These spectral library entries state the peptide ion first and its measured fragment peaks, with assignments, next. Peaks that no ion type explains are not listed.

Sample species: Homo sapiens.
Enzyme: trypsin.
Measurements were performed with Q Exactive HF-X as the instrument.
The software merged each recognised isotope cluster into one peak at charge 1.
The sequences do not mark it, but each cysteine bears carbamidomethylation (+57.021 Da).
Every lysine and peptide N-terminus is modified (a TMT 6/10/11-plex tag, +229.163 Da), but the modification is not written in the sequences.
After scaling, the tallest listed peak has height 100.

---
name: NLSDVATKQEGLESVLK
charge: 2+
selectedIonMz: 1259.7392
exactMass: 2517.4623
peakList:
- mz: 2518.472
  relInt: 100
  assignment: "parent"
- mz: 230.170
  relInt: 34
  assignment: "whole tag"
- mz: 376.276
  relInt: 26
  assignment: "y1"
- mz: 659.356
  relInt: 25
  assignment: "b4"
- mz: 489.360
  relInt: 14
  assignment: "y2"
- mz: 1860.121
  relInt: 14
  assignment: "y13"
- mz: 344.213
  relInt: 11
  assignment: "b1"
- mz: 675.460
  relInt: 9
  assignment: "y4"
- mz: 1931.049
  relInt: 8
  assignment: "b14"
- mz: 974.609
  relInt: 8
  assignment: "y7"
- mz: 1844.015
  relInt: 8
  assignment: "b13"
- mz: 758.425
  relInt: 7
  assignment: "b5"
- mz: 1761.052
  relInt: 7
  assignment: "y12"
- mz: 829.462
  relInt: 7
  assignment: "b6"
- mz: 1544.868
  relInt: 6
  assignment: "b10"
- mz: 457.297
  relInt: 6
  assignment: "b2"
- mz: 2030.118
  relInt: 5
  assignment: "b15"
- mz: 2143.204
  relInt: 5
  assignment: "b16"
- mz: 1588.968
  relInt: 4
  assignment: "y10"
- mz: 1415.825
  relInt: 4
  assignment: "b9"
- mz: 1231.708
  relInt: 4
  assignment: "y9"
- mz: 1287.767
  relInt: 4
  assignment: "b8"
- mz: 1714.971
  relInt: 4
  assignment: "b12"
- mz: 804.503
  relInt: 4
  assignment: "y5"
- mz: 1103.652
  relInt: 4
  assignment: "y8"
- mz: 429.302
  relInt: 4
  assignment: "a2"
- mz: 588.428
  relInt: 4
  assignment: "y3"
- mz: 544.329
  relInt: 4
  assignment: "b3"
- mz: 2062.179
  relInt: 3
  assignment: "y15"
- mz: 2002.118
  relInt: 3
  assignment: "a15"
- mz: 2012.108
  relInt: 3
  assignment: "b15-H2O"
- mz: 1601.892
  relInt: 3
  assignment: "b11"
- mz: 1690.017
  relInt: 3
  assignment: "y11"
- mz: 1913.035
  relInt: 3
  assignment: "b14-H2O"
- mz: 2175.268
  relInt: 2
  assignment: "y16"
- mz: 1903.056
  relInt: 2
  assignment: "a14"
- mz: 1975.147
  relInt: 2
  assignment: "y14"
- mz: 316.218
  relInt: 2
  assignment: "a1"
- mz: 930.508
  relInt: 2
  assignment: "b7"
- mz: 1269.758
  relInt: 1
  assignment: "b8-H2O"
- mz: 912.500
  relInt: 1
  assignment: "b7-H2O"
- mz: 587.371
  relInt: 1
  assignment: "internal-TKQ"
- mz: 917.586
  relInt: 1
  assignment: "y6"
Match confidence: 99%